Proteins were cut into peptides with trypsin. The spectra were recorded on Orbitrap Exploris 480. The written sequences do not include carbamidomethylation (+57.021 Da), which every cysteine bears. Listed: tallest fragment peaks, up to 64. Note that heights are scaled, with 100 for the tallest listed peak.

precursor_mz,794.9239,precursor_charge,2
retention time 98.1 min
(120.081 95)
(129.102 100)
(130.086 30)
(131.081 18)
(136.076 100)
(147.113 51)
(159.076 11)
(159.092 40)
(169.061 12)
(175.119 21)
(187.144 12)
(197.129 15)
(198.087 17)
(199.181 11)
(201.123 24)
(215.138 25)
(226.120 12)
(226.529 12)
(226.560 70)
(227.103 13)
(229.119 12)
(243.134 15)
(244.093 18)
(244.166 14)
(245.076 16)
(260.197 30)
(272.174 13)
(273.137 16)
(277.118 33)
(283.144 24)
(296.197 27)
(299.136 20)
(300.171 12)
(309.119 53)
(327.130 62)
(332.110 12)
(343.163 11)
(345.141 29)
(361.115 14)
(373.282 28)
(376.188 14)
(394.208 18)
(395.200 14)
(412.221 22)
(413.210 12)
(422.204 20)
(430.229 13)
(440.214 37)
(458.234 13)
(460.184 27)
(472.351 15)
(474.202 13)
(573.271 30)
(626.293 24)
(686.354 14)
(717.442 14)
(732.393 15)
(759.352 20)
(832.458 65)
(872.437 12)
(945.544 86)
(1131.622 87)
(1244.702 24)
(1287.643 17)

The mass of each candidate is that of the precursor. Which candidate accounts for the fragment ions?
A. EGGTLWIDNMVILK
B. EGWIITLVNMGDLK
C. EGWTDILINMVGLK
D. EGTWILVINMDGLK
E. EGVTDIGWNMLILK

EGGTLWIDNMVILK, labeled A. b and y ions matched to peaks: 10 for A, 2 for B, 3 for C, 3 for D and 3 for E.

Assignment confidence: almost certain
Labelled peaks: 147.113 [y1]; 260.197 [y2]; 373.282 [y3]; 472.351 [y4]; 832.458 [y7]; 945.544 [y8]; 1131.622 [y9]; 1244.702 [y10]; 244.093 [b3]; 345.141 [b4]; 129.102 [y1-H2O]; 130.086 [y1-NH3]; 169.061 [b2-H2O]; 327.130 [b4-H2O]; 440.214 [b5-H2O]; 626.293 [b6-H2O]; 159.076 [a2]; 343.163 [internal IDN]; 361.115 [internal DNM]; 460.184 [internal DNMV]; 474.202 [internal IDNM]; 159.092 [immonium W]